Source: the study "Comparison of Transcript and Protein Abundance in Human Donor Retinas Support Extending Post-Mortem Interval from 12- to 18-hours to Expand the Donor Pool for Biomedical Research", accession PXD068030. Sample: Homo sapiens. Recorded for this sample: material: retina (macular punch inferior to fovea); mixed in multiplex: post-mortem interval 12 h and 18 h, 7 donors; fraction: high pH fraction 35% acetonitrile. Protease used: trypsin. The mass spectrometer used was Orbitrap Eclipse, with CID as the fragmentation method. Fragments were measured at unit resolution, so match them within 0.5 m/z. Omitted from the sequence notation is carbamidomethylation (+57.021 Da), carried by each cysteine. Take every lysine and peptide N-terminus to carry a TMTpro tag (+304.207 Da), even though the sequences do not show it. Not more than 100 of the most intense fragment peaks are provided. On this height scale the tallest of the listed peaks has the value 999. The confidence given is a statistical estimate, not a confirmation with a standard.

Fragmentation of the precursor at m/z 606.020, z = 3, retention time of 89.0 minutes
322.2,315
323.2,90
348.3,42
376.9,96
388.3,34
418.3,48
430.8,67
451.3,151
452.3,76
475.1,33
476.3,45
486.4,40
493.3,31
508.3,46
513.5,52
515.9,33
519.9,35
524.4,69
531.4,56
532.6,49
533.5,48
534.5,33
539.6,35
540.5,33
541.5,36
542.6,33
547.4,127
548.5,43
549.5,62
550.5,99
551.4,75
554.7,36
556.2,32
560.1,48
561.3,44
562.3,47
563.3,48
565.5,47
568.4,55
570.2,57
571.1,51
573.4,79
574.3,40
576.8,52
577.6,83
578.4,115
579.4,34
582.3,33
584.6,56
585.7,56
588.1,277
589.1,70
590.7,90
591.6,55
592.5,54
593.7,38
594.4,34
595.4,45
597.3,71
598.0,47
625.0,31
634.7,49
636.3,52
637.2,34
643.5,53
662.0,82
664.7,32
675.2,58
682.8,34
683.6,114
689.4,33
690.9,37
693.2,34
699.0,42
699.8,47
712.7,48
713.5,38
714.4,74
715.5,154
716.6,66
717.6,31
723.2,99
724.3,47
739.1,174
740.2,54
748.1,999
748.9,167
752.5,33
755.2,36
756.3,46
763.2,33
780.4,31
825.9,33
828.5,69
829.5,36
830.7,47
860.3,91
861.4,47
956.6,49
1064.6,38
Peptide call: LLAILQHSAQDFR (0.99)
Theoretical neutral mass: 1815.0328 Da
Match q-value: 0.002
Observed mass: 1815.038 Da
Order not fixed by the main ion series: A3-I4, A9-D11, F12-R13
Assigned peaks: 748.1 = b11 2+, 322.2 = y2, 739.1 = b11-H2O 2+, 715.5 = b4, 547.4 = b7 2+, 723.2 = y6, 860.3 = y7, 590.7 = b8 2+, 828.5 = b5, 716.6 = b4 M+1, 531.4 = b2, 636.3 = y5, 956.6 = b6, 418.3 = b1, 861.4 = y7 M+1, 724.3 = y6 M+1, 829.5 = b5 M+1